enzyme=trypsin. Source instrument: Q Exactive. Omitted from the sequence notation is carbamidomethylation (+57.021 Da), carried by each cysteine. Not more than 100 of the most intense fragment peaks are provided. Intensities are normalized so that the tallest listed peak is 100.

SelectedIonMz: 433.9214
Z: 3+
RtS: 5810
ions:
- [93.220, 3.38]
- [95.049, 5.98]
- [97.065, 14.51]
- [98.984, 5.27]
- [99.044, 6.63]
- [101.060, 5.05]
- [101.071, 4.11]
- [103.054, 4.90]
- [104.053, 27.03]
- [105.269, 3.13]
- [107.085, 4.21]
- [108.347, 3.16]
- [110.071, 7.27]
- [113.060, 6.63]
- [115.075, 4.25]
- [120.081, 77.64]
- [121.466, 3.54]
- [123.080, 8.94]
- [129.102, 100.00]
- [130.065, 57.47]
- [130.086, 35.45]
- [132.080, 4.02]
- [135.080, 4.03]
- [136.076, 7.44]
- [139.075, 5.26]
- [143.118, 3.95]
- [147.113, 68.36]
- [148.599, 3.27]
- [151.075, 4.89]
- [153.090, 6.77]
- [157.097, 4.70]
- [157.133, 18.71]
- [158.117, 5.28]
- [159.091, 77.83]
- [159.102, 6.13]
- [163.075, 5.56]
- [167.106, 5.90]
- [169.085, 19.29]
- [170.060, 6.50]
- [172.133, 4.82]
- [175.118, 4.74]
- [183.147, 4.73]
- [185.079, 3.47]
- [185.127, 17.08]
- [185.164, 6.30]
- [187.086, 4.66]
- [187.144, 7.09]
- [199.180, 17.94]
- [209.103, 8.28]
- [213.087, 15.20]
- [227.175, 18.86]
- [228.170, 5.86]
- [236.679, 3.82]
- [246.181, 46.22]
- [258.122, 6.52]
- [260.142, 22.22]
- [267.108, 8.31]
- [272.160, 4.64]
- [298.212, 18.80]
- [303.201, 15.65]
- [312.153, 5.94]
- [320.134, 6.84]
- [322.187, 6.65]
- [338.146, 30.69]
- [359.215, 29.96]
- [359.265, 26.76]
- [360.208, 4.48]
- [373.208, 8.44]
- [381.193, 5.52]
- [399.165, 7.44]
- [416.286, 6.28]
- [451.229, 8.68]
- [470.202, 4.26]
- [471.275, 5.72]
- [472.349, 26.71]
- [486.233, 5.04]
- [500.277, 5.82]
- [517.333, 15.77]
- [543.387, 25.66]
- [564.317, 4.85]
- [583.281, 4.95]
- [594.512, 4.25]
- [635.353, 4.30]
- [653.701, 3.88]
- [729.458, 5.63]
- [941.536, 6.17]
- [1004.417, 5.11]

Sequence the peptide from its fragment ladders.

Charge 3+ and m/z 433.9214 put the neutral mass of the precursor at 1298.742 Da.

With water plus a proton (19.018) as the starting point, the y ladder from the C-terminus reads:
y1 147.113: +128.095 = K
y2 246.181: +99.068 = V
y3 359.265: +113.084 = L/I
y4 472.349: +113.084 = L/I
y5 543.387: +71.038 = A
y6 729.458: +186.071 = W
y8 941.536: +212.078 = maybe D + P; order not shown
The gap from the last y ion to the whole peptide (MH+) is 358.21, which corresponds to a stretch that the mass alone does not identify

Stepping through the b ions from the N-terminus, beginning from a proton (1.007):
b2 260.142: +259.135 = maybe K + M; order not shown
b3 359.215: +99.073 = V

These singly charged ions give only part of the sequence: {259.135}V{212.078}WALLVK. Any L could be I.

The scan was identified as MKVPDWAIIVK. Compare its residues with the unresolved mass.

259.135 = MK (calculated 259.135)
212.078 = PD (calculated 212.080)
Total: 1298.742 Da calculated, 1298.742 Da from the precursor.

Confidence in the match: high, 99%
Peak identities:
104.053 imm M
129.102 y1-H2O
130.086 y1-NH3
147.113 y1
159.091 imm W
228.170 y2-H2O
236.679 y4++
246.181 y2
260.142 b2
298.212 internal AII
312.153 internal VPD
359.215 b3
359.265 y3
399.165 internal PDW
470.202 internal PDWA
471.275 y8++
472.349 y4
486.233 internal DWAI
543.387 y5
729.458 y6
941.536 y8